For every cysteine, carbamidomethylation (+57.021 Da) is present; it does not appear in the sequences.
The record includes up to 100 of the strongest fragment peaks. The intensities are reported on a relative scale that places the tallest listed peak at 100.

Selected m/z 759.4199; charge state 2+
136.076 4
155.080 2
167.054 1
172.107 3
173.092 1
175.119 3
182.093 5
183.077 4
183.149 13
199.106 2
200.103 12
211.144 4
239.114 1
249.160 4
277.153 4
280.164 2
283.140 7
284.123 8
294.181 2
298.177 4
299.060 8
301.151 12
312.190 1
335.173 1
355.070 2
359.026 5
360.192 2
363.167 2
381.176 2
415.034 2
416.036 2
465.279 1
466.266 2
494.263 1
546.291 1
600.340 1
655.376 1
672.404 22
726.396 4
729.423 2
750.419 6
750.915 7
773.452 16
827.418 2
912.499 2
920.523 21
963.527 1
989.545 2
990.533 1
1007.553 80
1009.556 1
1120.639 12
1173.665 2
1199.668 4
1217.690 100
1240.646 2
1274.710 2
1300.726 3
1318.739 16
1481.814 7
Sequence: QATPISFTPTSVLR (99%)
Modifications: none
Monoisotopic mass: 1516.8249 Da
Matched intensity: 85%
Cleavages seen: 8 of 13
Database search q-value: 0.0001
Protein match: Eukaryotic translation initiation factor 4E transporter-like isoform X1 (LOC113502900, A0A7E5WID0)
Residues: 799-812
Order taken from the database: Q1-A2, P9-L13
Matched peaks:
ion	m/z
int AT-H2O	155.080
a2+	172.107
int AT	173.092
y1+	175.119
b2-H2O+	182.093
b2-NH3+	183.077
int PI-CO	183.149
int TP	199.106
b2+	200.103
int PI	211.144
int PIS-H2O	280.164
b3-H2O+	283.140
b3-NH3+	284.123
int TPI-H2O	294.181
int PIS	298.177
b3+	301.151
int TPI	312.190
b4-NH3+	381.176
b5-NH3+	494.263
int PISFT	546.291
y11-H2O++	600.340
y6-NH3+	655.376
y6+	672.404
precursor-H2O++	750.419
precursor-NH3++	750.915
y7+	773.452
y8+	920.523
y9-H2O+	989.545
y9-NH3+	990.533
y9+	1007.553
y10+	1120.639
y11-H2O+	1199.668
y11+	1217.690
y12-H2O+	1300.726
y12+	1318.739

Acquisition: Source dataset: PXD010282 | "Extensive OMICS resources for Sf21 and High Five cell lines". Species listed for the study: Spodoptera frugiperda and Trichoplusia ni. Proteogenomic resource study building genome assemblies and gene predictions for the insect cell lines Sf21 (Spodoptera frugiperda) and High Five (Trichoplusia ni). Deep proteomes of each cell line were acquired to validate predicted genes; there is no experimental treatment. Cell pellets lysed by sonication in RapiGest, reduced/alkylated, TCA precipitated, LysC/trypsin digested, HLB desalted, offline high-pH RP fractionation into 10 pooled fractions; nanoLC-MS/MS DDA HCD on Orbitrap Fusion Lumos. Conditions of this sample: strain: High Five; material: cells; extract: tryptic peptides, high pH reversed-phase prefractionated; method: MaxQuant Andromeda peak list, HCD FTMS. Digestion protease: trypsin. These are deconvoluted peaks, so an ion of higher charge, the precursor included, can appear at its 1+ m/z.